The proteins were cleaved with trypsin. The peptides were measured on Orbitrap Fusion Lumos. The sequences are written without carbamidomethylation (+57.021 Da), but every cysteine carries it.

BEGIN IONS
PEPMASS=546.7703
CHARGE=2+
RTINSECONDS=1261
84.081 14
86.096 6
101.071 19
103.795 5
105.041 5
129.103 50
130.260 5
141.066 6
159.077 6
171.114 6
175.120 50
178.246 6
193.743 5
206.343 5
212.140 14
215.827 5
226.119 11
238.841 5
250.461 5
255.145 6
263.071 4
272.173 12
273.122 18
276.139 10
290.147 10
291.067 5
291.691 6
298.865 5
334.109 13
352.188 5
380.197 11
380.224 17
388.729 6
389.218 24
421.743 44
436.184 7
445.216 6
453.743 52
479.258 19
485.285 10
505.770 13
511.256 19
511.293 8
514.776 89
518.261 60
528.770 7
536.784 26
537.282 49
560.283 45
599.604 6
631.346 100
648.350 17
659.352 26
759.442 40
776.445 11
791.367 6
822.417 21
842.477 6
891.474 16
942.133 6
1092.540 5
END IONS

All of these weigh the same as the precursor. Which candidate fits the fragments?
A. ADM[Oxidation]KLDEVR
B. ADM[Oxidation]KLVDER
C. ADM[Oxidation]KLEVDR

ADM[Oxidation]KLEVDR, labeled C. Match counts for b and y ions: 8 for A, 8 for B and 10 for C.

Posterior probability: 99%
Fragment assignments: 84.081: imm K-NH3 | 86.096: imm L/I | 159.077: a2 | 175.120: y1 | 273.122: y2-NH3 | 290.147: y2 | 334.109: b3 | 380.224: y6^2 | 389.218: y3 | 421.743: y7-CH4SO^2 | 453.743: y7^2 | 479.258: y8-CH4SO^2 | 511.256: y8^2 | 511.293: b5-CH4SO | 514.776: precursor-CH4SO^2 | 518.261: y4 | 631.346: y5 | 759.442: y6 | 842.477: y7-CH4SO | 1092.540: precursor
Probably co-isolated: QADKYNVPR, 2+, precursor 545.78. Ions: 272.173: y2 | 485.285: y4 | 648.350: y5 | 776.445: y6 | 891.474: y7